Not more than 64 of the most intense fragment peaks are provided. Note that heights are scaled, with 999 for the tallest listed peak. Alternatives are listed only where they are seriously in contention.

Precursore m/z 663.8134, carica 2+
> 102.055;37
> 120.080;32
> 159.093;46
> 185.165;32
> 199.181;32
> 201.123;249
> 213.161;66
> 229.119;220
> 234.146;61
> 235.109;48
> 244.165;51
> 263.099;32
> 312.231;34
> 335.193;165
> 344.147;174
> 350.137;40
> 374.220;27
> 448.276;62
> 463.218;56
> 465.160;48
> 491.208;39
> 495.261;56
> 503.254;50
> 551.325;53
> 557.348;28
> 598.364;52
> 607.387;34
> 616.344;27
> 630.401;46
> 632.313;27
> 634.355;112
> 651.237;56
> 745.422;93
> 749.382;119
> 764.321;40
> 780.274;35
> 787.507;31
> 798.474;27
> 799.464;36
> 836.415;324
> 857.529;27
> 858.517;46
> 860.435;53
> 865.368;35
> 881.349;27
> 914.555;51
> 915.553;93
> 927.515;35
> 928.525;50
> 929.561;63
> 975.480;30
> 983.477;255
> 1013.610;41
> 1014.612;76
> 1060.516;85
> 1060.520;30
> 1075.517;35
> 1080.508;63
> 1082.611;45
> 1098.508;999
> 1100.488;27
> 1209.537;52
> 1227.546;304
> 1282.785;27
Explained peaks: y2 at 234.15, y3 at 335.19, y4 at 448.28, y5 at 634.36, y6 at 749.38, y7 at 836.42, y8 at 983.48, y9 at 1098.51, y10 at 1227.55, b2 at 229.12, b3 at 344.15, b4 at 491.21, y5-H2O at 616.34, y9-H2O at 1080.51, y10-H2O at 1209.54, a2 at 201.12, a4 at 463.22, internal FS at 235.11, internal DFS at 350.14, internal DFSD at 465.16, imm(E) at 102.06, imm(F) at 120.08, imm(W) at 159.09
Top hit: VEDFSDWITSK 99%
Mods: none; Molecular formula: C60H87N13O21; Mass error: -1.3 ppm; Share of listed intensity explained: 66%; Backbone bonds with an ion: 9 of 10; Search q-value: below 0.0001

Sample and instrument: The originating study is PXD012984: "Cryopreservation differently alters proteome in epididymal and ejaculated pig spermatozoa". Sampled organism(s): Sus scrofa domesticus. Sample details: material: spermatozoa. The proteins were cleaved with trypsin. Mass spectrometer used: TripleTOF 5600.